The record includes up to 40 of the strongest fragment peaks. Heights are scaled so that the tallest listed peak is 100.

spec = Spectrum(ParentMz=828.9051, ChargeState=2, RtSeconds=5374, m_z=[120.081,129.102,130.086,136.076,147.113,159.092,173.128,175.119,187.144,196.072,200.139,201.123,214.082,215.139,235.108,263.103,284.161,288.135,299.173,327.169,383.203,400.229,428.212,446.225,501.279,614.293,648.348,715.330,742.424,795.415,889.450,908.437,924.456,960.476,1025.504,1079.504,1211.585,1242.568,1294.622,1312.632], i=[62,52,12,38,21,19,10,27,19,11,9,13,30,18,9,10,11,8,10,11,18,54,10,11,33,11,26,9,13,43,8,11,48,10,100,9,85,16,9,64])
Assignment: GSSLTWTEFFTPQR
Match probability: 99%
Alternatives: none found
Modified residues: none | Chemical formula: C76H109N19O23 | Error: +0.8 ppm | Share of listed intensity explained: 74% | Cleavages seen: 9 of 13 | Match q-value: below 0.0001 | Protein match: protein-glutamine gamma-glutamyltransferase (f13a1b, A0A8C4F060) | Neutral mass: 1655.796 Da
Marked peaks: 175.119: y1, 400.229: y3, 501.279: y4, 648.348: y5, 795.415: y6, 924.456: y7, 1025.504: y8, 1211.585: y9, 1312.632: y10, 446.225: b5, 383.203: y3-NH3, 1294.622: y10-H2O, 214.082: b3-H2O, 327.169: b4-H2O, 428.212: b5-H2O, 614.293: b6-H2O, 173.128: int(SL-CO), 187.144: int(LT-CO), 201.123: int(SL), 215.139: int(LT), 288.135: int(TW), 120.081: imm F, 159.092: imm W

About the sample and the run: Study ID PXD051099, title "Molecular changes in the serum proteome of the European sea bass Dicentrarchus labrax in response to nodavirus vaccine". Sample: Dicentrarchus labrax. Serum proteins run briefly into SDS-PAGE, excised as a single band, trypsin digested; peptides separated by reverse-phase nanoLC (Vanquish Neo) and analysed label-free on an Orbitrap Exploris 480. Experimental condition: material: blood serum. The proteins were cleaved with trypsin. For these measurements the instrument was Orbitrap Exploris 480.